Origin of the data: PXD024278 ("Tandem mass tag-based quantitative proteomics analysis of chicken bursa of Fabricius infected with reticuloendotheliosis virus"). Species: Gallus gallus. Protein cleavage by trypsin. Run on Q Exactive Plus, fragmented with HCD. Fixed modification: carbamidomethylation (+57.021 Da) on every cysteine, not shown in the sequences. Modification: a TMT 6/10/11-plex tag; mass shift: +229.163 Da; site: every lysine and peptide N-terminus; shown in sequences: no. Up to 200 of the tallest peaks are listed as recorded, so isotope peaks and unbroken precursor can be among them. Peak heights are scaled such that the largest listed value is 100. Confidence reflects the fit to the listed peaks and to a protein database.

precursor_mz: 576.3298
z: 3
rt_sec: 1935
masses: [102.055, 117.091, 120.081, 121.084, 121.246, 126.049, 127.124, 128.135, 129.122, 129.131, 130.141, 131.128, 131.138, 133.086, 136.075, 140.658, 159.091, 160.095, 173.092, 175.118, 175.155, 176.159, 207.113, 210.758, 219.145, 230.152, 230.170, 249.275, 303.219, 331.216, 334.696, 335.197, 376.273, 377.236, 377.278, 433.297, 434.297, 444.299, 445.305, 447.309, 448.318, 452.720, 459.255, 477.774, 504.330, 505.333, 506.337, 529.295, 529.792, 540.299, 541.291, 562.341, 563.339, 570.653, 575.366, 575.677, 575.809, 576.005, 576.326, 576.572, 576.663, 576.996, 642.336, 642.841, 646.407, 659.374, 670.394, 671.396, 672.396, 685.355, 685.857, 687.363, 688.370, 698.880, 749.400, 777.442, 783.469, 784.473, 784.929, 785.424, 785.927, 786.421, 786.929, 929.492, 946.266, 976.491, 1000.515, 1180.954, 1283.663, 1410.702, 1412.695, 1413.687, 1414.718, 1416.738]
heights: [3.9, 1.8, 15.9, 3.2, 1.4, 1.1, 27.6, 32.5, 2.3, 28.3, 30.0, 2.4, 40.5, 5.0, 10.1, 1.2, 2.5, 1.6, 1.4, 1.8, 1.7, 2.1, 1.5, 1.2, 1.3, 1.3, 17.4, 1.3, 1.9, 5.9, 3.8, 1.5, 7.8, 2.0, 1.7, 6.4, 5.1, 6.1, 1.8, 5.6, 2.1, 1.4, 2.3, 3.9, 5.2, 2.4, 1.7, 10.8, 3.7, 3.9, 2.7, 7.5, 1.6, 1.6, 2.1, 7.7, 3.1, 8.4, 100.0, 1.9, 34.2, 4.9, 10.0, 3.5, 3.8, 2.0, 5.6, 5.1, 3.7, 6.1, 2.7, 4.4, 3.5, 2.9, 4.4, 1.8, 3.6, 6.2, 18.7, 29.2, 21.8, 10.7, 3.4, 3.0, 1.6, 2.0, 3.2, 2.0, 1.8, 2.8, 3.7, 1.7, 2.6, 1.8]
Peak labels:
imm E: 102.06
imm F: 120.08
imm F isotope: 121.08
reporter: 127.12
reporter: 128.14
reporter: 129.13
reporter: 130.14
reporter: 131.14
cleaved tag: 230.17
a(1): 303.22
b(1): 331.22
y(1): 376.27
y(1) isotope: 377.28
y(2): 433.30
b(2): 444.30
b(2) isotope: 445.31
y(3): 504.33
y(3) isotope: 505.33
y(3) 2nd isotope: 506.34
y(8)(2+): 529.30
y(8)(2+) isotope: 529.79
prec-NH3(3+): 570.65
prec(3+): 576.33
prec(3+) isotope: 576.66
prec(3+) 2nd isotope: 577.00
y(10)(2+): 642.34
y(10)(2+) isotope: 642.84
y(5): 646.41
b(4): 670.39
y(11)(2+): 698.88
b(5): 783.47
y(10): 1283.66
Candidate: TLPEIFEAAAGK and a sodium ion in place of a proton (+21.982 Da), position not fixed by the fragments - 90%
Neutral mass: 1725.968 Da